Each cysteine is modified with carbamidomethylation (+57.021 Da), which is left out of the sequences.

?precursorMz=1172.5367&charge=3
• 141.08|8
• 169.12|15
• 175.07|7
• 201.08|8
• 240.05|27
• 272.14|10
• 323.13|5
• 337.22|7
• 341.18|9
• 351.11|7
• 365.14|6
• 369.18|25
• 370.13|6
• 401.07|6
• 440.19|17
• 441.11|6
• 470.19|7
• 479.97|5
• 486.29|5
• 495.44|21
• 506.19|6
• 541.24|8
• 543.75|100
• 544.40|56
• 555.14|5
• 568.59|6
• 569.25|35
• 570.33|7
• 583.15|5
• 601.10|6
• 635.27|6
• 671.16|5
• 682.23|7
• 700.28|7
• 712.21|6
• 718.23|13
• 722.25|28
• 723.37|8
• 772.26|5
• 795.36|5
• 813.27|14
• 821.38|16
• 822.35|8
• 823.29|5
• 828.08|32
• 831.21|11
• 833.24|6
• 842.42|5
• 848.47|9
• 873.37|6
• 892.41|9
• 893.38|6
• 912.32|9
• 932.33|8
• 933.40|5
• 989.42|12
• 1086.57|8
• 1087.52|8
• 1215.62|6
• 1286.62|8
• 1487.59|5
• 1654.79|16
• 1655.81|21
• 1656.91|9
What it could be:
* GTTEDDVLTGQVEEQCVPAAEAEPPAVSETTER | fairly confident
Modifications: only the fixed ones; Calculated monoisotopic mass: 3514.5893 Da; Precursor error: -0.3 ppm; Neutral mass: 3514.588 Da; Residues whose order the peaks leave open: G1-V7, G10-V17, P18-E21, A22-E23, T30-E32
Peak labels:
b2-H2O 141.08
y1 175.07
y9++ or b10++ 495.44
y4 506.19
y10++ 543.75
b6-H2O 601.10
y5 635.27
b7-H2O 700.28
b7 718.23
y6 722.25
y6 M+1 723.37
b8-H2O 813.27
y7 821.38
y7 M+1 822.35
y16++ 828.08
b8 831.21
y8 892.41
y8 M+1 893.38
b9 932.33
b9 M+1 933.40
b10 or y9 989.42
y10 1086.57
y12 1286.62
y16 1654.79

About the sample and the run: The protease here was trypsin. The technique used to fragment the peptides was HCD. Low-resolution MS/MS; allow 0.5 m/z on fragment masses.